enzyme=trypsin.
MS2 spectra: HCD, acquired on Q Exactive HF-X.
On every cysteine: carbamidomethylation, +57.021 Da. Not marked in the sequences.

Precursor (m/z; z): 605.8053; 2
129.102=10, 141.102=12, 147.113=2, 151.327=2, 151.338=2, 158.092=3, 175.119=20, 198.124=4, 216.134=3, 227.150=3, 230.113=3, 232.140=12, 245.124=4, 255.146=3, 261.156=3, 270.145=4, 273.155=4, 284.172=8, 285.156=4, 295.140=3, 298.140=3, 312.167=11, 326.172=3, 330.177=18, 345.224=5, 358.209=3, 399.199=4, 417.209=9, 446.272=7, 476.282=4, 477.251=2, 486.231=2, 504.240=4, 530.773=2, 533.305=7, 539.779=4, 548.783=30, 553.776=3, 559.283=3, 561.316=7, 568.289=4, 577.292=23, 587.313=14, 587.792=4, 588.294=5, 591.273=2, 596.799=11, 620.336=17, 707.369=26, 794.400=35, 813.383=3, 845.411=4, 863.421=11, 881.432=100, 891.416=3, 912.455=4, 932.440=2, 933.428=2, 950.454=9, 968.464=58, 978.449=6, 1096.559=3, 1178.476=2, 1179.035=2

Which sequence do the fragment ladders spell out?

The precursor, m/z 605.8053 with charge state 2+, has neutral mass 1209.596 Da.

y series | from C-terminus | start H2O + H+ (19.018):
y1 175.119: +156.101 = R
y2 232.140: +57.021 = G
y3 345.224: +113.084 = L/I
y4 446.272: +101.048 = T
y5 533.305: +87.033 = S
y6 620.336: +87.031 = S
y7 707.369: +87.033 = S
y8 794.400: +87.031 = S
y9 881.432: +87.032 = S
y10 968.464: +87.032 = S
Between the last y ion and the whole peptide (MH+): 242.14 = a gap consistent with E + L/I, or K + N

In the b series, reading runs from the N-terminus and begins at a proton (1.007):
b? 330.177: +329.170 = residues left unassigned
b? 417.209: +87.032 = S
b? 504.240: +87.031 = S
b? 591.273: +87.033 = S

From these steps alone: [242.14]SSSSSSTLGR. I and L are not distinguished.

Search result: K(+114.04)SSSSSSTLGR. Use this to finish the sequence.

- K(+114.04): calculated 242.138, observed 242.14
Whole peptide: calculated 1209.595 Da, measured 1209.596.

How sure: 99%
Ion assignments: [(158.092, "y1-NH3"), (175.119, "y1"), (232.140, "y2"), (312.167, "b2-H2O"), (330.177, "b2"), (345.224, "y3"), (399.199, "b3-H2O"), (417.209, "b3"), (446.272, "y4"), (486.231, "b4-H2O"), (504.240, "b4"), (533.305, "y5"), (591.273, "b5"), (596.799, "p-H2O^2"), (620.336, "y6"), (707.369, "y7"), (794.400, "y8"), (863.421, "y9-H2O"), (881.432, "y9"), (950.454, "y10-H2O"), (968.464, "y10")]